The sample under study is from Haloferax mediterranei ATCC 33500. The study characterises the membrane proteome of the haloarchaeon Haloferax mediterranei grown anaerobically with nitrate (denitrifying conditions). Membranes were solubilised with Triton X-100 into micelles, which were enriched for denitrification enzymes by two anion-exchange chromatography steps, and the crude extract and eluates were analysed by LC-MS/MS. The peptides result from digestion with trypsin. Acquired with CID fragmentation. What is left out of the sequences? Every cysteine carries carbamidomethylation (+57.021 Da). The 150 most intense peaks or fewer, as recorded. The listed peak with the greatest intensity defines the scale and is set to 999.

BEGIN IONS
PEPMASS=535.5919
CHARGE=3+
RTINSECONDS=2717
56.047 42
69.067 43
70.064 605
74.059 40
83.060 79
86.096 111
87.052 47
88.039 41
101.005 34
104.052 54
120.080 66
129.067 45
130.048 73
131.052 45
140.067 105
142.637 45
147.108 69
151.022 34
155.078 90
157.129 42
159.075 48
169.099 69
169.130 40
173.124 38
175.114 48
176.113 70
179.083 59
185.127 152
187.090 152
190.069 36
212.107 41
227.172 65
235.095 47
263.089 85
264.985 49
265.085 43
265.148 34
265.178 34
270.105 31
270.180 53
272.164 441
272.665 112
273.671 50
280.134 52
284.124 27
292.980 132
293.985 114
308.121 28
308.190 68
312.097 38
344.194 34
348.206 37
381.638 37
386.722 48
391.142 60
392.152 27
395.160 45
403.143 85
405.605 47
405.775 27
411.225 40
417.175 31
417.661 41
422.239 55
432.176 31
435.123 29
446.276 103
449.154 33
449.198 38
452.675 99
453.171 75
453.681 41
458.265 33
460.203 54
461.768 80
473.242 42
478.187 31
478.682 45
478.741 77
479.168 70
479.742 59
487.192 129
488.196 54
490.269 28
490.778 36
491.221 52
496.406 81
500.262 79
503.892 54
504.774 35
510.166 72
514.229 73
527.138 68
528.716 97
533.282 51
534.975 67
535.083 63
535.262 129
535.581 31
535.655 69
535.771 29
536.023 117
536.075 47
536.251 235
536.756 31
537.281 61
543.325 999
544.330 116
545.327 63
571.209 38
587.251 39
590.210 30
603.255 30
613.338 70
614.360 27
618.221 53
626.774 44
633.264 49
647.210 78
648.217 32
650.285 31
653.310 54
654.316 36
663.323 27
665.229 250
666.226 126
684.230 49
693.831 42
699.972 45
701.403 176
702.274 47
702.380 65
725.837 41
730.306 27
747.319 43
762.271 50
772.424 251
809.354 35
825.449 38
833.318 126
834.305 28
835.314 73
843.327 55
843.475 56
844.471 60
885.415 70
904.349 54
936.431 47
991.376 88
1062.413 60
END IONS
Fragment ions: 446.276 -> y4, 543.325 -> y5, 272.164 -> y5^2, 614.360 -> y6, 701.403 -> y7, 772.424 -> y8, 386.722 -> y8^2, 843.475 -> y9, 422.239 -> y9^2, 263.089 -> b2, 449.154 -> b4, 665.229 -> b6, 762.271 -> b7, 833.318 -> b8, 904.349 -> b9, 991.376 -> b10, 1062.413 -> b11, 825.449 -> y9-H2O, 461.768 -> y10-H2O^2, 663.323 -> y14-NH3^2, 647.210 -> b6-H2O, 235.095 -> a2, 159.075 -> internal AS, 169.099 -> internal PA, 284.124 -> internal DPA, 70.064 -> immonium P, 74.059 -> immonium T, 86.096 -> immonium L/I, 88.039 -> immonium D, 104.052 -> immonium M, 272.665 -> y5^2 iso1, 544.330 -> y5 iso1, 648.217 -> b6-H2O iso1, 666.226 -> b6 iso1, 844.471 -> y9 iso1
Proposed sequence: MMGETDPAASAPGTIR
Certainty: very likely, 90%
Alternative assignments: -
PTMs: none; Formula: C65H109N19O24S2; Theoretical neutral mass: 1603.7334 Da; Precursor error: +12.7 ppm; Matched intensity: 41%; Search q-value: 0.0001; From protein: Nucleoside diphosphate kinase (ndk, I3R868); Protein positions: 90-105; Neutral mass: 1603.754 Da